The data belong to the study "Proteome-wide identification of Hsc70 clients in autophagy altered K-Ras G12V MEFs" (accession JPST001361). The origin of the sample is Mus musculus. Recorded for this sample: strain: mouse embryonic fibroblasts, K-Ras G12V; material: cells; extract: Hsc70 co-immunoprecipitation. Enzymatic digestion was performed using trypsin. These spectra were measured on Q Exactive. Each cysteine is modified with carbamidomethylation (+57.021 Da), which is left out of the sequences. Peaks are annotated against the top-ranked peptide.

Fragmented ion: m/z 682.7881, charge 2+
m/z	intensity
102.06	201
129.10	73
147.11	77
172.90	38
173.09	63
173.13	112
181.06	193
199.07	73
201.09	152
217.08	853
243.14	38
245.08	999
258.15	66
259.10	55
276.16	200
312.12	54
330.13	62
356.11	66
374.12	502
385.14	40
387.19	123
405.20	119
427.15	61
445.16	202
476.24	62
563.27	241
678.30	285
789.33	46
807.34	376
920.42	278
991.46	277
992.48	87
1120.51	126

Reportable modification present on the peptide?
No modification to report.

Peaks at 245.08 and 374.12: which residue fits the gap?
The gap equals 129.04 and corresponds to glutamate (E), which has a residue mass of 129.04.

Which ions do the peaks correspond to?
147.11: y1
276.16: y2
405.20: y3
476.24: y4
563.27: y5
678.30: y6
807.34: y7
920.42: y8
991.46: y9
1120.51: y10
245.08: b2
374.12: b3
445.16: b4
129.10: y1-H2O
258.15: y2-H2O
387.19: y3-H2O
789.33: y7-H2O
356.11: b3-H2O
427.15: b4-H2O
217.08: a2
173.09: int(EA-CO)
201.09: int(EA)
243.14: int(LE)
259.10: int(EE)
312.12: int(EEA-H2O)
330.13: int(EEA)
102.06: imm(E)

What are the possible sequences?
DEEALEDSAEEK, very high

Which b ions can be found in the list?
b2, b3 and b4.

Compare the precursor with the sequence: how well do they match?
The calculated value is m/z 682.7886, and the resulting error is -0.8 ppm.

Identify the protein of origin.
Caveolae-associated protein 2 (Cavin2, Q63918), residues 211 to 222.

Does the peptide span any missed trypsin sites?
No.